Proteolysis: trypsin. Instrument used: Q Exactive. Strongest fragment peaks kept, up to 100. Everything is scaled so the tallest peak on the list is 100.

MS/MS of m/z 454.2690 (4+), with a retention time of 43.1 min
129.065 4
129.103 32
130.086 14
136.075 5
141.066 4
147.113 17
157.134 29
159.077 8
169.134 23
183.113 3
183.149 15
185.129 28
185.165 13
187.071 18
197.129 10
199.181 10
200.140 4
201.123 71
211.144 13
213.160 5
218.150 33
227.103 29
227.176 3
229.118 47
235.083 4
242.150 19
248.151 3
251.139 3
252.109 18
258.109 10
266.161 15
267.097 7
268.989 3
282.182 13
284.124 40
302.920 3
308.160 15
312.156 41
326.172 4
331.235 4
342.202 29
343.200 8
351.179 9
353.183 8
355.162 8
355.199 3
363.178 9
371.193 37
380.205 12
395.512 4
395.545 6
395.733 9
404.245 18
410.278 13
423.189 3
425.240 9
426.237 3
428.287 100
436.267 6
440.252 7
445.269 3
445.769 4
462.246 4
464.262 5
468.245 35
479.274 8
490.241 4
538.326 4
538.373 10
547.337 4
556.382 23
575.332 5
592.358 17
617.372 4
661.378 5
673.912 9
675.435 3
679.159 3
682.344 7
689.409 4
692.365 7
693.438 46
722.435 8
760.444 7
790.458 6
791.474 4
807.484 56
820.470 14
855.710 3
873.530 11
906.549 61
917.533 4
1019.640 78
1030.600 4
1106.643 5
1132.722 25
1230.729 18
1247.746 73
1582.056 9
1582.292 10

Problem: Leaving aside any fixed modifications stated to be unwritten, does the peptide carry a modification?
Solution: No, none.

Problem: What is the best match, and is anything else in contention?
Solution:
* LAGEPVDILVNHKPIAK 99%

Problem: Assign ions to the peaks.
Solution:
internal-AG	129.065
y1-H2O	129.103
y1-NH3	130.086
y1	147.113
a2	157.134
internal-GE-CO	159.077
internal-PV-CO	169.134
internal-PI-CO	183.149
b2	185.129
internal-LV-CO	185.165
internal-GE	187.071
internal-PV	197.129
internal-IL-CO	199.181
y2-H2O	200.140
y2-NH3	201.123
internal-PI	211.144
internal-LV	213.160
y2	218.150
internal-EP	227.103
internal-IL	227.176
internal-DI	229.118
b3	242.150
internal-NH	252.109
internal-AGE	258.109
internal-HK	266.161
internal-PIA	282.182
internal-GEP	284.124
internal-EPV-H2O	308.160
internal-PVD	312.156
internal-EPV	326.172
y3	331.235
internal-DIL	342.202
a4	343.200
internal-VNH	351.179
b4-H2O	353.183
internal-AGEP	355.162
b4	371.193
internal-NHK	380.205
y7-NH3^2+	395.733
y7^2+	404.245
y4-H2O	410.278
internal-PVDI	425.240
y4	428.287
a5	440.252
y8-NH3^2+	445.269
internal-LVNH	464.262
b5	468.245
internal-VNHK	479.274
internal-PVDIL	538.326
y5	556.382
y12^2+	673.912
b7	682.344
y6	693.438
y13^2+	722.435
y7-NH3	790.458
y7	807.484
y8	906.549
y9	1019.640
y10	1132.722
y11-NH3	1230.729
y11	1247.746

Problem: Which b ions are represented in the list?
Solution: b2, b3, b4, b5 and b7.

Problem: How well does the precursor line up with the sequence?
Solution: The calculated value is m/z 454.2688, and the resulting error is +0.4 ppm.

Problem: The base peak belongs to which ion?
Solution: The signal at m/z 428.287 corresponds to y4, namely the last 4 residues (PIAK), charge 1+.